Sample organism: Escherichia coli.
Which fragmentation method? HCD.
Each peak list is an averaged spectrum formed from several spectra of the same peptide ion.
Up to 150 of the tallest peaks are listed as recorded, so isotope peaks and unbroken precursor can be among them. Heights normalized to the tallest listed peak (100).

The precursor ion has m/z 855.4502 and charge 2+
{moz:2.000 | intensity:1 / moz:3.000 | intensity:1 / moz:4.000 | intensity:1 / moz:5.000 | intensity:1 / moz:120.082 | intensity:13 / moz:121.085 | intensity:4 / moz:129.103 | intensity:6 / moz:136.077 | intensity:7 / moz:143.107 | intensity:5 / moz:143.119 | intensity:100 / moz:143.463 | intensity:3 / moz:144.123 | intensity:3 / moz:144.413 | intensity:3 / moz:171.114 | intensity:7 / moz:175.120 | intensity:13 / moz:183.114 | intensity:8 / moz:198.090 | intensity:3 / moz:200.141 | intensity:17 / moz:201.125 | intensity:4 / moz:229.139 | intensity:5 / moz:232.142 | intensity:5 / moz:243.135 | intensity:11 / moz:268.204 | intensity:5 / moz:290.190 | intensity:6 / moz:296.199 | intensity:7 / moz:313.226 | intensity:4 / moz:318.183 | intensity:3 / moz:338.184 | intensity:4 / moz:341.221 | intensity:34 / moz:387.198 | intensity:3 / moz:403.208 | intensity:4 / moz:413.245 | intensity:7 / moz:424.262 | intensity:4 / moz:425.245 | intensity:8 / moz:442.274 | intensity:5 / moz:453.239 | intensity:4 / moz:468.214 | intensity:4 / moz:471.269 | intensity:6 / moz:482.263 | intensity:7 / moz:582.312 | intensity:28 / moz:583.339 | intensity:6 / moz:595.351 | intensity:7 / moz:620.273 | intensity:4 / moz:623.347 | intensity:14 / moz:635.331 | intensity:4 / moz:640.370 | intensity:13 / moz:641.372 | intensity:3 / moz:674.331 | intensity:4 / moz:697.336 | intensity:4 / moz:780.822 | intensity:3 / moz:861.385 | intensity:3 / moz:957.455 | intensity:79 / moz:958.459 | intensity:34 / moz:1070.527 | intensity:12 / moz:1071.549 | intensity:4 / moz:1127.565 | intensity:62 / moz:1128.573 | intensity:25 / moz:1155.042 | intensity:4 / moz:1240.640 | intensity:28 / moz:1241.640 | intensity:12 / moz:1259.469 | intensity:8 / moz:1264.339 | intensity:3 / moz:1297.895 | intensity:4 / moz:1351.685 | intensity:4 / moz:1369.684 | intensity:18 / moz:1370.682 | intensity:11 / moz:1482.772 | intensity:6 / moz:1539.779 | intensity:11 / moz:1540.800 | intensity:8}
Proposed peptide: [Carbamidomethyl]-IGLELGLPYDMLYR (very strong, 99%)
Modifications: carbamidomethylation on the N-terminus; Chemical formula: C79H124N18O22S; Monoisotopic mass: 1708.8858 Da; Share of listed intensity explained: 76%; Protein match: GMP synthase [glutamine-hydrolyzing] (guaA, P04079); Location: 387-400; Taxon: Escherichia coli; Order taken from the database: P8-Y9, M11-L12
Fragment annotation:
143.119  a1
957.455  y7
1127.565  y9
958.459  y7 isotope
341.221  b3
582.312  y4
1240.640  y10
1128.573  y9 isotope
1369.684  y11
200.141  a2
175.120  y1
640.370  b6
1070.527  y8
1241.640  y10 isotope
1539.779  y13
243.135  internal LE
1370.682  y11 isotope
1540.800  y13 isotope
413.245  internal GLEL
136.077  imm(Y)
171.114  b1
583.339  b5
1482.772  y12
1351.685  y11-H2O
313.226  a3
620.273  internal PYDML
338.184  y2
697.336  y5
641.372  b6 isotope
144.123  a1 isotope